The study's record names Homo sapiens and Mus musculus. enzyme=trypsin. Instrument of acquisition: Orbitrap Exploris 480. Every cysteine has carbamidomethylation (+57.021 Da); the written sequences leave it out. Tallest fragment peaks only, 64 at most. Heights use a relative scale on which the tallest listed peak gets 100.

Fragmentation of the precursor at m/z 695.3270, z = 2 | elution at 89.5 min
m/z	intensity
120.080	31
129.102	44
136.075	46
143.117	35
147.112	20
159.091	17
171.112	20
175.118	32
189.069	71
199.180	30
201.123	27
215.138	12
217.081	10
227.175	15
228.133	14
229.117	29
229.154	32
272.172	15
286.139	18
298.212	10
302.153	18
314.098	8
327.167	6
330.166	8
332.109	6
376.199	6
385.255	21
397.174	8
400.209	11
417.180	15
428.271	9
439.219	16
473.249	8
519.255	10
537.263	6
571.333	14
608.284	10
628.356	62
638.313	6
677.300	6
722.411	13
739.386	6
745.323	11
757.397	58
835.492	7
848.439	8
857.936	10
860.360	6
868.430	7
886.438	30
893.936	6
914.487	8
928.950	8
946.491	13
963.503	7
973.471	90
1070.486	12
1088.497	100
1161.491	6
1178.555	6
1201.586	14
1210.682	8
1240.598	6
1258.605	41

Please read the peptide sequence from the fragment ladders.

Neutral precursor mass: 1388.639 Da, from m/z 695.3270 at charge 2+.

y series, reading in from the C-terminus, initial value water plus a proton (19.018):
y2 229.154: +210.136 = a gap (could be L/I + P, in either order)
y3 385.255: +156.101 = R
y4 571.333: +186.078 = W
y5 628.356: +57.023 = G
y6 757.397: +129.041 = E
y7 886.438: +129.041 = E
y8 973.471: +87.033 = S
y9 1088.497: +115.026 = D
y10 1201.586: +113.089 = L/I
y11 1258.605: +57.019 = G
Remaining mass between the last y ion and MH+: 131.04 = M

b-ion series, N-terminus onward, starting at 1.007 (a proton):
b2 189.069: +188.062 = a gap (could be G + M, or S + T, in either order)
b3 302.153: +113.084 = L/I
b4 417.180: +115.027 = D
b 1161.491: +744.311 = a gap, not read here
(MH+ - H2O) less the final b ion: 210.15 = a gap (could be L/I + P, in either order)

Reading, N- to C-terminus: MGLDSEEGWR(210.136 Da) (unresolved stretches are given as masses). Read L as L or I.

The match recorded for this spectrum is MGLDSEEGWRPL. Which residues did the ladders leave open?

210.136: PL, 210.137 by calculation
Whole peptide: calculated 1388.639 Da, measured 1388.639.

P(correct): 99%
Fragment ions:
  143.12 internal GL-CO
  159.09 imm. W
  171.11 internal GL
  189.07 b2
  201.12 internal LD-CO
  217.08 internal SE
  229.12 internal LD
  229.15 y2
  286.14 internal GLD
  302.15 b3
  314.10 internal DSE-H2O
  332.11 internal DSE
  385.26 y3
  400.21 internal GWR
  417.18 b4
  571.33 y4
  628.36 y5
  739.39 y6-H2O
  757.40 y6
  868.43 y7-H2O
  886.44 y7
  973.47 y8
  1070.49 y9-H2O
  1088.50 y9
  1161.49 b10
  1201.59 y10
  1240.60 y11-H2O
  1258.61 y11